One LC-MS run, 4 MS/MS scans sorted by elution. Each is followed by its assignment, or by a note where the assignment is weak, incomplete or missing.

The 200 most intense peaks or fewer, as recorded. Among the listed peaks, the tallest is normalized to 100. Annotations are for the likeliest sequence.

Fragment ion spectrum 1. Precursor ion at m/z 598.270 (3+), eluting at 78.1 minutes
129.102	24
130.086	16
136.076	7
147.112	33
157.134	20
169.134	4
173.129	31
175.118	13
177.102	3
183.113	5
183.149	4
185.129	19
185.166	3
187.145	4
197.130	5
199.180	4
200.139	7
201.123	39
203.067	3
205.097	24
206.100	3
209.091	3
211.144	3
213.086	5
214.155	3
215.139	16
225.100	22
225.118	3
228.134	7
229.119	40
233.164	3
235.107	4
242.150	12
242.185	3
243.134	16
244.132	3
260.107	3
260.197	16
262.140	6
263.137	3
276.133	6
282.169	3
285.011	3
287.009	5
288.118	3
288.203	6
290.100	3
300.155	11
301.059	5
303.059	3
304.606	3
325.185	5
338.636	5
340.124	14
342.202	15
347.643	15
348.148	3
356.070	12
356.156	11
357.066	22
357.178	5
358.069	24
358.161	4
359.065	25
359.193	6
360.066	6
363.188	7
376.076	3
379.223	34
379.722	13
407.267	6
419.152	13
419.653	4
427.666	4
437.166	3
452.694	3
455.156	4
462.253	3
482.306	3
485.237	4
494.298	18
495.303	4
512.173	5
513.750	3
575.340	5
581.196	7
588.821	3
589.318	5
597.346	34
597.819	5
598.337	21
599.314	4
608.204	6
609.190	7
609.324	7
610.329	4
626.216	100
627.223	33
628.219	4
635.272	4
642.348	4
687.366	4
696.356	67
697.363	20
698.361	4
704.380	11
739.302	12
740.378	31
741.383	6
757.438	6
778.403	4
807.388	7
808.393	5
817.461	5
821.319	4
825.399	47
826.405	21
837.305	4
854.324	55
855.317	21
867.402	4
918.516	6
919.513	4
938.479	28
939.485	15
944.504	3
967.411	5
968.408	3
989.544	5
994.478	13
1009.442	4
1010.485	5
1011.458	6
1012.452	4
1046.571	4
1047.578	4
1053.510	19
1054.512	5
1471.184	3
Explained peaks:
| m/z | ion |
|---|---|
| 147.11 | y1+ |
| 260.20 | y2+ |
| 407.27 | y3+ |
| 494.30 | y4+ |
| 609.32 | y5+ |
| 696.36 | y6+ |
| 825.40 | y7+ |
| 938.48 | y8+ |
| 1053.51 | y9+ |
| 225.10 | b2+ |
| 340.12 | b3+ |
| 455.16 | b4+ |
| 512.17 | b5+ |
| 626.22 | b6+ |
| 739.30 | b7+ |
| 854.32 | b8+ |
| 427.67 | b8++ |
| 967.41 | b9+ |
| 129.10 | y1-H2O+ |
| 130.09 | y1-NH3+ |
| 242.19 | y2-H2O+ |
| 807.39 | y7-H2O+ |
| 608.20 | b6-H2O+ |
| 609.19 | b6-NH3+ |
| 304.61 | b6-H2O++ |
| 837.31 | b8-NH3+ |
| 419.15 | b8-NH3++ |
| 200.14 | NI-CO internal |
| 201.12 | ID-CO internal |
| 203.07 | SD internal |
| 215.14 | LE-CO internal |
| 228.13 | NI internal |
| 229.12 | ID internal |
| 235.11 | SF internal |
| 243.13 | LE internal |
| 290.10 | SDS internal |
| 342.20 | IDL internal |
| 358.16 | DLE internal |
| 437.17 | SDSF internal |
| 419.65 | b8-NH3++ 13C |
| 495.30 | y4+ 13C |
| 610.33 | y5+ 13C |
| 627.22 | b6+ 13C |
| 697.36 | y6+ 13C |
| 698.36 | y6+ 13C2 |
| 808.39 | y7-H2O+ 13C |
| 826.41 | y7+ 13C |
| 939.49 | y8+ 13C |
| 968.41 | b9+ 13C |
| 1054.51 | y9+ 13C |
Matches:
  SHDDGNIDLESDSFLK selected as M+1, very likely
Intensity explained: 54%
Residues whose order the peaks leave open: S1-H2

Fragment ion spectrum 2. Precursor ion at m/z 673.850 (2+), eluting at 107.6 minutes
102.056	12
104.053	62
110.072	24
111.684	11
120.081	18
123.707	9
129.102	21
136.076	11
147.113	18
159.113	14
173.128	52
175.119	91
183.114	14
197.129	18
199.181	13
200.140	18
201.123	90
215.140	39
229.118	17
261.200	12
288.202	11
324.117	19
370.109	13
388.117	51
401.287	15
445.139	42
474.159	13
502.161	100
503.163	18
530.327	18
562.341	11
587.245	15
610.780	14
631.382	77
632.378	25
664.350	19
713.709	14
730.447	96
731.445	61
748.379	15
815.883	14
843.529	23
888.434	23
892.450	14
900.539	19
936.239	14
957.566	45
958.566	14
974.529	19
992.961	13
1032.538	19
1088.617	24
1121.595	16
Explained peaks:
| m/z | ion |
|---|---|
| 175.12 | y1+ |
| 288.20 | y2+ |
| 401.29 | y3+ |
| 530.33 | y4+ |
| 631.38 | y5+ |
| 730.45 | y6+ |
| 843.53 | y7+ |
| 900.54 | y8+ |
| 957.57 | y9+ |
| 1088.62 | y10+ |
| 102.06 | a1+ |
| 104.05 | imm M |
| 731.45 | y6+ 13C |
| 958.57 | y9+ 13C |
Matches:
  Q[Deamidated]EMGGIVTELIR, very likely
Intensity explained: 39%
Residues whose order the peaks leave open: Q1-E2

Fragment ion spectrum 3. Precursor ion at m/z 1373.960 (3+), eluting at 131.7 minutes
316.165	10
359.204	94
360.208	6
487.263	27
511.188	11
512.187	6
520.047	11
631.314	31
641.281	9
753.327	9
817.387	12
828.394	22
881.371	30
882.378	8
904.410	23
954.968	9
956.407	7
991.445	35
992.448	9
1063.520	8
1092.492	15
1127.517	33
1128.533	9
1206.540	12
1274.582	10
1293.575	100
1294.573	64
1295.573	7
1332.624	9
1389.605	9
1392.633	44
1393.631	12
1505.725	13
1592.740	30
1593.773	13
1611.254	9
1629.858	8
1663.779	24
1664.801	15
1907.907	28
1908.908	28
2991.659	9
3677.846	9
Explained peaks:
| m/z | ion |
|---|---|
| 359.20 | y3+ |
| 487.26 | y4+ |
| 631.31 | y6+ |
| 316.17 | y6++ |
| 817.39 | y8+ |
| 904.41 | y9+ |
| 991.45 | y10+ |
| 1092.49 | y11+ |
| 1206.54 | y12+ |
| 1293.58 | y13+ |
| 1392.63 | y14+ |
| 1505.73 | y15+ |
| 1592.74 | y16+ |
| 1663.78 | y17+ |
| 1907.91 | y19+ |
| 511.19 | b4+ |
| 881.37 | b7+ |
| 1611.25 | y32-NH3++ |
| 360.21 | y3+ 13C |
| 512.19 | b4+ 13C |
| 882.38 | b7+ 13C |
| 992.45 | y10+ 13C |
| 1294.57 | y13+ 13C |
| 1295.57 | y13+ 13C2 |
| 1393.63 | y14+ 13C |
| 1908.91 | y19+ 13C |
Matches:
  MYTDIQEPMLSAAQEQFGGNPFASLVSNTSSGEGSQPSR selected as M+1, likely
  MYTDIQEPMLSAAQEQ[Deamidated]FGGNPFASLVSNTSSGEGSQPSR, long shot
  MYTDIQEPMLSAAQEQFGGN[Deamidated]PFASLVSNTSSGEGSQPSR, long shot
  MYTDIQEPMLSAAQ[Deamidated]EQFGGNPFASLVSNTSSGEGSQPSR, long shot

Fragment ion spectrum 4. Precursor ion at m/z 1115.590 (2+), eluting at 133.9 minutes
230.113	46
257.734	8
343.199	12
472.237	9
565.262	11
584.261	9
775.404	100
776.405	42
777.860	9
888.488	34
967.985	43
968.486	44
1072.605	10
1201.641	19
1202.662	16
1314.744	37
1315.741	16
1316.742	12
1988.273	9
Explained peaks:
| m/z | ion |
|---|---|
| 565.26 | y5+ |
| 775.40 | y7+ |
| 888.49 | y8+ |
| 1072.61 | y10+ |
| 1201.64 | y11+ |
| 1314.74 | y12+ |
| 230.11 | b2+ |
| 343.20 | b3+ |
| 472.24 | b4+ |
| 776.41 | y7+ 13C |
| 1315.74 | y12+ 13C |
| 1316.74 | y12+ 13C2 |
Matches:
  TQLEQDSIIEALLPLSMEAK selected as M+1, very likely
Intensity explained: 72%
Residues whose order the peaks leave open: T1-Q2, Q5-I8, A11-L12, P14-L15, S16-K20

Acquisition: The sample derives from Homo sapiens. Sample conditions: material: cord blood-derived erythroid cells; fraction: SCX fraction 2; method: Q Exactive, label-free. Protease for the digest: trypsin. How were the ions fragmented? By HCD.